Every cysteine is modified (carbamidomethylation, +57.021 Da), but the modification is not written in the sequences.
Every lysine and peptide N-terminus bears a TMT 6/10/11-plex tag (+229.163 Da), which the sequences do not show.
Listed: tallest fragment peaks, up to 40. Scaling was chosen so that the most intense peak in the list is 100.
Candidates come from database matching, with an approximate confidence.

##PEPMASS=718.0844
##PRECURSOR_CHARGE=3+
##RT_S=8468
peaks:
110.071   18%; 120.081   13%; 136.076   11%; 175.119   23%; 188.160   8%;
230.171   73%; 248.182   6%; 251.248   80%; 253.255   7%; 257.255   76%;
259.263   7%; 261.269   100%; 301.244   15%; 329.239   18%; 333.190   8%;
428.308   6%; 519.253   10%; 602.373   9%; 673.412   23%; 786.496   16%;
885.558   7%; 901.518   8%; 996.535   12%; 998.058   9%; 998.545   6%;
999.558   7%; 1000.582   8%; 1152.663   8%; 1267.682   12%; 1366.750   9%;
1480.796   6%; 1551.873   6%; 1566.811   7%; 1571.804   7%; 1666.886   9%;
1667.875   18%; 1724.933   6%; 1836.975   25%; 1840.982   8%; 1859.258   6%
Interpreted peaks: 175.119 = y1 +R, 333.190 = y3 +SA, 519.253 = y5 +GE, 1152.663 = y8 +KYI, 1267.682 = y9 +D, 1366.750 = y10 +V, 1724.933 = y14, 329.239 = b1 +V, 428.308 = b2 +V, 602.373 = b4 +SS, 673.412 = b5 +A, 786.496 = b6 +I, 885.558 = b7 +V, 1000.582 = b8 +D, 901.518 = b13-H2O(2+), 301.244 = a1, 136.076 = imm. Y, 230.171 = cleaved tag
Peptide candidates: {"VVSSAIVDKYIGESAR": "very strong, 99%"}
Elemental formula: C90[13C]8H164N22[15N]2O29 | Monoisotopic mass: 2151.2305 Da | Share of listed intensity explained: 38% | Bond coverage: 10 of 15 | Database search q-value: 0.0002 | Precursor neutral mass: 2151.231 Da

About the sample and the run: The sample was taken from Mytilus galloprovincialis. The sample: run type: fraction series; material: gills; mixed conditions: control, solvent control (acetone) and TDCPP 10 µg/L at 7 and 28 days; extract: high pH reversed-phase peptide fraction; fraction: fraction 7. Digest: trypsin. Instrument for these spectra: LTQ Orbitrap Elite.